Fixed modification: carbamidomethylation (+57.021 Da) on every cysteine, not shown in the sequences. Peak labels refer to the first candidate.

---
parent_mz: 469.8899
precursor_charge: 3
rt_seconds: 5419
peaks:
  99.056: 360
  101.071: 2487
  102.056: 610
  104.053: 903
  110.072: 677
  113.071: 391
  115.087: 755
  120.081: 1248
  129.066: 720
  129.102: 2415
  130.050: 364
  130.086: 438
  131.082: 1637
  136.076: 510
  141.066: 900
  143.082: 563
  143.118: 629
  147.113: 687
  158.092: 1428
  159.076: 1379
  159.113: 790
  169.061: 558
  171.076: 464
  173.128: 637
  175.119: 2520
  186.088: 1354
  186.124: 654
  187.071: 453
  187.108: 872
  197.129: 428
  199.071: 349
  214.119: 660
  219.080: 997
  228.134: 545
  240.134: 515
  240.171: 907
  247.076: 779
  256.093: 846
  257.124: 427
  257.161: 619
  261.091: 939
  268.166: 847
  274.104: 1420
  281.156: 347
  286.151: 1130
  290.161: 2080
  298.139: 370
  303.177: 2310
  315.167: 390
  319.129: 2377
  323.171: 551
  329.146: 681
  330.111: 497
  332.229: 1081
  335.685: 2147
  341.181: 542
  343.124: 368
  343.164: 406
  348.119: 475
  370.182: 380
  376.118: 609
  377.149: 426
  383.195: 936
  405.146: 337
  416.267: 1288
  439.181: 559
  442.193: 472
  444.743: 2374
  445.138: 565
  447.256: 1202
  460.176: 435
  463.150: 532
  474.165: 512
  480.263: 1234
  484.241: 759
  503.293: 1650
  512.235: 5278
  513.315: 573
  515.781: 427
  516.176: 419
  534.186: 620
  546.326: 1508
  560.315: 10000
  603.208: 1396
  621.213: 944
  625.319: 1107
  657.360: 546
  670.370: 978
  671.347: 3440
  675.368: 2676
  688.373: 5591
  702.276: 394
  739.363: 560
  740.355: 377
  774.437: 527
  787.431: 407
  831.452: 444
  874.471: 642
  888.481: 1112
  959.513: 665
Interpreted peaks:
ion	m/z
imm(Q)	101.071
imm(E)	102.056
imm(M)	104.053
a2	131.082
b2-H2O	141.066
y1-NH3	158.092
b2	159.076
int(SV-CO)	159.113
y1	175.119
int(QG)	186.088
int(SV)	187.108
int(DM-CO)	219.080
int(VQ)	228.134
int(DM)	247.076
b3-H2O	256.093
int(ME)	261.091
b3	274.104
y2-NH3	286.151
y2	303.177
int(SVQ)	315.167
int(MES-H2O)	330.111
y6-H2O++	335.685
int(MES)	348.119
int(DME)	376.118
a4	377.149
b4	405.146
int(SDME)	463.150
y4	503.293
b5-H2O	516.176
b5	534.186
y5	560.315
b6-H2O	603.208
b6	621.213
y6-H2O	670.370
y6-NH3	671.347
y6	688.373
b7-H2O	702.276
y8	874.471
What it could be:
1. ASDMESVQGSIQR (confident)
Elemental formula: C55H94N18O23S | Monoisotopic mass: 1406.6460 Da | Precursor mass error: +1.3 ppm | Explained intensity: 51% | Backbone bonds with an ion: 10 of 12 | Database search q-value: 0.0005 | Neutral mass: 1406.648 Da | Peptide ends: one end was not made by the enzyme | Order taken from the database: A1-S2, S10-I11

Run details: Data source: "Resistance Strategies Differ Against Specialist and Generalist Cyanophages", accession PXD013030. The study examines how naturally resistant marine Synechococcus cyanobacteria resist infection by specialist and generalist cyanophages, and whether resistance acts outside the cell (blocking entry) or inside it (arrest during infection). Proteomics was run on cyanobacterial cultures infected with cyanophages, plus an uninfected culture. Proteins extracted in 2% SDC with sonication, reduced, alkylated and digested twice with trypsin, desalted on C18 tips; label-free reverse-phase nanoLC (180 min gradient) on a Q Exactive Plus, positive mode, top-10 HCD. Sample conditions: organism: Synechococcus; treatment: cyanophage infection. For digestion, trypsin was used. Precursor fragmentation: HCD.